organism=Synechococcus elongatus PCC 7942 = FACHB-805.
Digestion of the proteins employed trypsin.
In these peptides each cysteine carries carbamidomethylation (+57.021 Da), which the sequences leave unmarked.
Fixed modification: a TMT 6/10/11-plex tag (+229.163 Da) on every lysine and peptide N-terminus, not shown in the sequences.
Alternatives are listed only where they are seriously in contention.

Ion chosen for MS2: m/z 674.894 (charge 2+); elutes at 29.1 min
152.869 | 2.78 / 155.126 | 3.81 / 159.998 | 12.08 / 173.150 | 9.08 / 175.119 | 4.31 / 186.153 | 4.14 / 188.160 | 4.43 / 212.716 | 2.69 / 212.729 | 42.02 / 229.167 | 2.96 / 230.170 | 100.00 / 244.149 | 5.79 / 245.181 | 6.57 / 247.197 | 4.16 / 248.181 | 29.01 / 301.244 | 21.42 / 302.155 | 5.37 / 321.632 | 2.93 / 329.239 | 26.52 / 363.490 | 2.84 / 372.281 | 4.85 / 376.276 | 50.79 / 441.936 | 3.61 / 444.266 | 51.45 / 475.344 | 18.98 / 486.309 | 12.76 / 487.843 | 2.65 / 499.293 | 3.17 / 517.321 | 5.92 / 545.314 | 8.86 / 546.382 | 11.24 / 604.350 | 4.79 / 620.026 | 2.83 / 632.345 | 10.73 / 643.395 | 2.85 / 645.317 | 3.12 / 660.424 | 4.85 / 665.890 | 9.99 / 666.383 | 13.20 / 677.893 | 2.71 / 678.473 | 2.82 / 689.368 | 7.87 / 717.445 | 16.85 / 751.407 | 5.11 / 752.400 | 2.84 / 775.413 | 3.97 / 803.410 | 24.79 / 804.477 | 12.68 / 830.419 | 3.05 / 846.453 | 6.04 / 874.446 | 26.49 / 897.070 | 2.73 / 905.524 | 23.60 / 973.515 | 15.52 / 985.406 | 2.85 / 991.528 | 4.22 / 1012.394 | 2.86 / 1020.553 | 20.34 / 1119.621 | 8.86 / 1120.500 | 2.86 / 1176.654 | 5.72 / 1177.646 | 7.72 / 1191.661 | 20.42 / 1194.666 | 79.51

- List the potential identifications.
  {"VDTSGNAVK": "near certain"}

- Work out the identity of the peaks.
  230.170 (cleaved tag); 301.244 (a1); 329.239 (b1); 376.276 (y1); 444.266 (b2); 475.344 (y2); 517.321 (a3); 545.314 (b3); 546.382 (y3); 604.350 (a4); 632.345 (b4); 643.395 (y4-NH3); 660.424 (y4); 665.890 (parent-H2O²⁺); 666.383 (parent-NH3²⁺); 689.368 (b5); 717.445 (y5); 775.413 (a6); 803.410 (b6); 804.477 (y6); 846.453 (a7); 874.446 (b7); 905.524 (y7); 973.515 (b8); 1020.553 (y8)

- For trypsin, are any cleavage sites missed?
  No missed cleavages.